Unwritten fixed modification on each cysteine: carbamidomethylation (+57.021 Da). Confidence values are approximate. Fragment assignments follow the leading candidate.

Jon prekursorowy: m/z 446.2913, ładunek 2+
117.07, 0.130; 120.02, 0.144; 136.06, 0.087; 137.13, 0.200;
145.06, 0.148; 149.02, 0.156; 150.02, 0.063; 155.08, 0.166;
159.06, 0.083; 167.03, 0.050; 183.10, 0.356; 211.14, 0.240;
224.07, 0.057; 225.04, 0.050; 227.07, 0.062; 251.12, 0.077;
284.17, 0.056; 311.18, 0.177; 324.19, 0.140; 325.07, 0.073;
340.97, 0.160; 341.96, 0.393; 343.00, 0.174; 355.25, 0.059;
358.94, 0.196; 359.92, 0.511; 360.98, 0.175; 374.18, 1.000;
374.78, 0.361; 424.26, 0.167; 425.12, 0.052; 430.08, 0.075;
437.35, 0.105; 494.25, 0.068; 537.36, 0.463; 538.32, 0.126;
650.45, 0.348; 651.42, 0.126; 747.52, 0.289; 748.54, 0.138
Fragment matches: {"y1 +K(+8)": 155.08, "y3 +GV": 311.18, "y4 +I": 424.26, "y5 +L": 537.36, "y6 +L": 650.45, "y7 +P": 747.52, "y7²⁺": 374.18, "b2 +GS": 145.06, "b4 +PL": 355.25, "y1-H2O": 137.13, "b3-H2O": 224.07, "a2": 117.07, "p-H2O²⁺": 437.35, "y4 13C": 425.12, "y5 13C": 538.32, "y6 13C": 651.42, "y7 13C": 748.54}
Possible identities:
- GSPLLIGVK(+8) - 99%
PTMs: a heavy SILAC label on K9; Molecular formula: C35[13C]6H74N8[15N]2O11; Calculated mass: 890.5681 Da; Intensity explained: 50%; Bonds covered: 6 of 8; Organism: Saccharomyces cerevisiae

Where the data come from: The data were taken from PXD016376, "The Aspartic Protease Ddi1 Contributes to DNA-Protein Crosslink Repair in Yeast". Organism of origin: Saccharomyces cerevisiae. Conditions of this sample: material: chromatin fraction. Enzyme used for proteolysis: trypsin. Precursors were fragmented using HCD; instrument: Orbitrap Fusion. The fragment scans are low resolution (about ±0.5 m/z).